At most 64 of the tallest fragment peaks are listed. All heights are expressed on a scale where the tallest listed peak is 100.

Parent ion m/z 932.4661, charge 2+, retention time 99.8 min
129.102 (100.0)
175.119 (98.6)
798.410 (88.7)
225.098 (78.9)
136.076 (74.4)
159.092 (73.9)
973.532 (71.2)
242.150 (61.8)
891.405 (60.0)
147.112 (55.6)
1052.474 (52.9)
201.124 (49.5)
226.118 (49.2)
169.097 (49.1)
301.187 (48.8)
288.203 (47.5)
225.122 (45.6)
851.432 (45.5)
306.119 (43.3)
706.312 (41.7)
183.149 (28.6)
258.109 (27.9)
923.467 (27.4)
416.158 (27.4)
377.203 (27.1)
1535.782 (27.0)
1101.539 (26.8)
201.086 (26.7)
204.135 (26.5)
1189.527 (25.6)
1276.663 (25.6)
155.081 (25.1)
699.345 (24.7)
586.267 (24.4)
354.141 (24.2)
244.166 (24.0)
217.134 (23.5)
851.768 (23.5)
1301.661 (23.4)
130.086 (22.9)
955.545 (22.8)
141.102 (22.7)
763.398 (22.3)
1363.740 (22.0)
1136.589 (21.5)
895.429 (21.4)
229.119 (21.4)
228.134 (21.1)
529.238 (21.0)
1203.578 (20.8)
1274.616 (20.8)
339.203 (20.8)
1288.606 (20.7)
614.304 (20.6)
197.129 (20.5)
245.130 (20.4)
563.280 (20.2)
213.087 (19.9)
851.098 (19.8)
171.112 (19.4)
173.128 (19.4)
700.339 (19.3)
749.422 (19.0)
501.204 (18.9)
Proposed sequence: HSEFINYPISLWTEK 99%
Calculated monoisotopic mass: 1862.9203 Da; Mass error: -1.4 ppm; Order not fixed by the main ion series: H1-S2, P8-I9, S10-L11, T13-E14
Peak labels:
129.102 (100.0) y1-H2O
175.119 (98.6) none
798.410 (88.7) none
225.098 (78.9) b2
136.076 (74.4) Imm-Y
159.092 (73.9) Imm-W
973.532 (71.2) y8
242.150 (61.8) none
891.405 (60.0) b7
147.112 (55.6) y1
1052.474 (52.9) none
201.124 (49.5) none
226.118 (49.2) none
169.097 (49.1) none
301.187 (48.8) none
288.203 (47.5) none
225.122 (45.6) none
851.432 (45.5) none
306.119 (43.3) none
706.312 (41.7) none
183.149 (28.6) none
258.109 (27.9) none
923.467 (27.4) p-H2O++
416.158 (27.4) none
377.203 (27.1) y3
1535.782 (27.0) none
1101.539 (26.8) b9
201.086 (26.7) none
204.135 (26.5) none
1189.527 (25.6) none
1276.663 (25.6) none
155.081 (25.1) none
699.345 (24.7) none
586.267 (24.4) b10-NH3++
354.141 (24.2) b3
244.166 (24.0) none
217.134 (23.5) none
851.768 (23.5) none
1301.661 (23.4) b11
130.086 (22.9) y1-NH3
955.545 (22.8) none
141.102 (22.7) none
763.398 (22.3) y6
1363.740 (22.0) y11
1136.589 (21.5) y9
895.429 (21.4) none
229.119 (21.4) none
228.134 (21.1) none
529.238 (21.0) none
1203.578 (20.8) none
1274.616 (20.8) none
339.203 (20.8) none
1288.606 (20.7) none
614.304 (20.6) b5
197.129 (20.5) none
245.130 (20.4) none
563.280 (20.2) y4
213.087 (19.9) none
851.098 (19.8) none
171.112 (19.4) none
173.128 (19.4) none
700.339 (19.3) none
749.422 (19.0) none
501.204 (18.9) b4

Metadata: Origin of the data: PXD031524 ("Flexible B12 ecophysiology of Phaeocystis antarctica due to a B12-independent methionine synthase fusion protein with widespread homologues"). The sample was sourced from Phaeocystis antarctica. Proteins were digested with trypsin. MS/MS acquired on Q Exactive.